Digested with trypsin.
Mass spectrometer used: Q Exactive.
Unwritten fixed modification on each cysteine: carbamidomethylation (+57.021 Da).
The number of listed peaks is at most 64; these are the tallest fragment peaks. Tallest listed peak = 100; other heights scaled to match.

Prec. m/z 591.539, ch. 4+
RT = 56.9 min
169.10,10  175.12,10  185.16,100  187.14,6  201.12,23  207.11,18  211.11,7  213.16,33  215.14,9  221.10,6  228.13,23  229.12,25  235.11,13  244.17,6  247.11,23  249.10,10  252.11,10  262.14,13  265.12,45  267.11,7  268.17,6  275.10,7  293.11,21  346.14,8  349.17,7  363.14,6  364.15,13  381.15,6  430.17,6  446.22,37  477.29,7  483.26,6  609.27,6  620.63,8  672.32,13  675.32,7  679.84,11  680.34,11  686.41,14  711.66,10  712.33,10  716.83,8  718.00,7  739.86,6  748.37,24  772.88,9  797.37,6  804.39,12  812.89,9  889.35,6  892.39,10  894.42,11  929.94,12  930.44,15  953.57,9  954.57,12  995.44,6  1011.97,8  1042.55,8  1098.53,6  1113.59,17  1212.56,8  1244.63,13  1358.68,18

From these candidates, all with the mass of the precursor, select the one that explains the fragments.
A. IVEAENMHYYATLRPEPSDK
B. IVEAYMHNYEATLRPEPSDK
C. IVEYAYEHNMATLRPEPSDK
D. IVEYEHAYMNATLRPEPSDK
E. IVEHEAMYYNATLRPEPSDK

IVEYAYEHNMATLRPEPSDK (C).

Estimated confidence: 99%
What each peak is: a2 185.16, int EY-CO 265.12, y4 446.22, b2 213.16, int VE 229.12, y13²⁺ 748.37, int VE-CO 201.12, int EY 293.11, int YA-CO 207.11, y12 1358.68, y10 1113.59, y16²⁺ 13C 930.44, y6 672.32, int EYA 364.15, y11 1244.63, int YA 235.11, y2 262.14, y16²⁺ 929.94, y12²⁺ 13C 680.34, y12²⁺ 679.84, y15²⁺ 894.42, int HN 252.11, int EH-H2O 249.10, y14²⁺ 812.89, int TL 215.14, y9 1042.55, int EYA-H2O 346.14, y3 349.17, int EY-H2O 275.10, int VE-H2O 211.11, int EH 267.11, int YEH 430.17, int TL-CO 187.14, int EHN 381.15, int EHN-H2O 363.14, y13-NH3²⁺ 739.86